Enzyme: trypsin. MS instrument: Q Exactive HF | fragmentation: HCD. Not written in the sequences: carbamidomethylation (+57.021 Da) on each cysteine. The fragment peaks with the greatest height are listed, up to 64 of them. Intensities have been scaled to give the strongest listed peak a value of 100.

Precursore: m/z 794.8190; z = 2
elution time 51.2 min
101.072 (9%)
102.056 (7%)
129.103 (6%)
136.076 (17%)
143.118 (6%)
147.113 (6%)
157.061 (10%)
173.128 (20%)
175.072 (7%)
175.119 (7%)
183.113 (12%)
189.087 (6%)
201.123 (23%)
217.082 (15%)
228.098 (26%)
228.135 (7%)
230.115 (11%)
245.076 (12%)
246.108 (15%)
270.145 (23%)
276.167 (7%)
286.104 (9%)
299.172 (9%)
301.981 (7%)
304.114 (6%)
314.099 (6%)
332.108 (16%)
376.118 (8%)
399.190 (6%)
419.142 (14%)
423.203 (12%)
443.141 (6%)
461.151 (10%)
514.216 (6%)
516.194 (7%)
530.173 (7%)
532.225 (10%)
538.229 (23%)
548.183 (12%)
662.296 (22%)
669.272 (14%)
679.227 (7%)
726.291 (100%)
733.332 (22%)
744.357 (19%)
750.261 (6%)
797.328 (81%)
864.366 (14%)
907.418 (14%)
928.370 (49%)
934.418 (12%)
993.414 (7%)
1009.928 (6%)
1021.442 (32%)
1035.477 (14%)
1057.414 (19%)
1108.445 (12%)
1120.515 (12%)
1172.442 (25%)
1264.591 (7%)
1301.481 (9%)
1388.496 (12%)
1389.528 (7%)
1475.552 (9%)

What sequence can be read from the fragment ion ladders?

The uncharged mass of the precursor at m/z 794.8190 (2+) is 1587.623 Da.

y series, read from the C-terminus, beginning at water plus a proton (19.018):
y1 175.119: +156.101 = R
y2 276.167: +101.048 = T
y3 423.203: +147.036 = M(+15.99)
y4 538.229: +115.026 = D
y5 669.272: +131.043 = M
y6 726.291: +57.019 = G
y7 797.328: +71.037 = A
y8 928.370: +131.042 = M
y9 1057.414: +129.044 = E
y10 1172.442: +115.028 = D
y11 1301.481: +129.039 = E
y13 1475.552: +174.071 = maybe S + S
End of the y ladder to MH+: 113.08 = L/I

The b series goes from the N-terminus, and its starting value is a proton (1.007):
b2 201.123: +200.116 = a gap that could be L/I + S, or T + V
b(n) 532.225: +331.102 = a stretch that the mass alone does not identify

The complement of y 1475.552 lies 87.04 from b 201.123: S
The complement of y 1301.481 lies 87.03 from b 201.123: S

Match: ISSEDEMAGMDM[Oxidation]TR, calculated mass 1587.621 Da. Telling L from I takes more than these masses.

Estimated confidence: 0.99
Assigned peaks:
m/z 102.056: imm(E)
m/z 157.061: internal SS-H2O
m/z 173.128: a2
m/z 175.072: internal SS
m/z 175.119: y1
m/z 183.113: b2-H2O
m/z 189.087: internal SE-CO
m/z 201.123: b2
m/z 217.082: internal SE
m/z 245.076: internal ED
m/z 270.145: b3-H2O
m/z 276.167: y2
m/z 286.104: internal SSE-H2O
m/z 304.114: internal SSE
m/z 314.099: internal SED-H2O
m/z 332.108: internal SED
m/z 376.118: internal DEM
m/z 399.190: b4-H2O
m/z 419.142: internal SSED
m/z 423.203: y3
m/z 461.151: internal SEDE
m/z 514.216: b5-H2O
m/z 532.225: b5
m/z 538.229: y4
m/z 662.296: y6-CH4SO
m/z 669.272: y5
m/z 726.291: y6
m/z 733.332: y7-CH4SO
m/z 797.328: y7
m/z 864.366: y8-CH4SO
m/z 928.370: y8
m/z 993.414: y9-CH4SO
m/z 1057.414: y9
m/z 1108.445: y10-CH4SO
m/z 1172.442: y10
m/z 1301.481: y11
m/z 1475.552: y13
Apparently also in the isolation window: SRLEEEYQTQVSGTDQEADAK, 3+, precursor 795.37. Ions: y1 147.113, b6 744.357, b7 907.418, y9 934.418, y10 1021.442, b8 1035.477, y11 1120.515